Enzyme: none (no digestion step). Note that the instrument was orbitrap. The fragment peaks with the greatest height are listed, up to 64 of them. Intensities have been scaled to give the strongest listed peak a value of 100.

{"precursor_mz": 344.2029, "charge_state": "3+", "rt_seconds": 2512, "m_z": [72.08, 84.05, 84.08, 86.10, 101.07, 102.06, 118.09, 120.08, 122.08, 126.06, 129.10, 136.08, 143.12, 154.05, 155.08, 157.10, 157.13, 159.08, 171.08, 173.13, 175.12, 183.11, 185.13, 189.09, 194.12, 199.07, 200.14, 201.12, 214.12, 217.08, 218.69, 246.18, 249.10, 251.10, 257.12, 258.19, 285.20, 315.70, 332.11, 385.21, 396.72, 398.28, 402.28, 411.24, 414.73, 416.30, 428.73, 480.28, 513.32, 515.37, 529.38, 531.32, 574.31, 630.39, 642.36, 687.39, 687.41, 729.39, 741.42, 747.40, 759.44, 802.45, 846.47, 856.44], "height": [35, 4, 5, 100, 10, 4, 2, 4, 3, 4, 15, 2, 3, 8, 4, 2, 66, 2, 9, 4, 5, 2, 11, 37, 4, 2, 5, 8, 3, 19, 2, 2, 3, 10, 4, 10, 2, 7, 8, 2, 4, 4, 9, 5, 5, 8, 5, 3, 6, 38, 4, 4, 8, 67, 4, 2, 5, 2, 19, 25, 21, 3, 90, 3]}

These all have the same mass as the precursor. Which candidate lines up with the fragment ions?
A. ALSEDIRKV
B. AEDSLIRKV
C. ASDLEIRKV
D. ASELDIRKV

A, namely ALSEDIRKV.

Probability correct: 0.99
Peak identities: 72.08 = imm V | 84.05 = imm E-H2O | 84.08 = imm K-NH3 | 86.10 = imm L/I | 102.06 = imm E | 118.09 = y1 | 157.13 = a2 | 173.13 = int LS-CO | 183.11 = int LS-H2O | 185.13 = b2 | 189.09 = int SE-CO | 199.07 = int SE-H2O | 201.12 = int LS | 217.08 = int SE | 246.18 = y2 | 258.19 = y4++ | 285.20 = int RK | 315.70 = y5++ | 332.11 = int SED | 398.28 = int IRK | 402.28 = y3 | 414.73 = y7-H2O++ | 480.28 = y8++ | 513.32 = int DIRK | 515.37 = y4 | 630.39 = y5 | 741.42 = y6-H2O | 759.44 = y6 | 846.47 = y7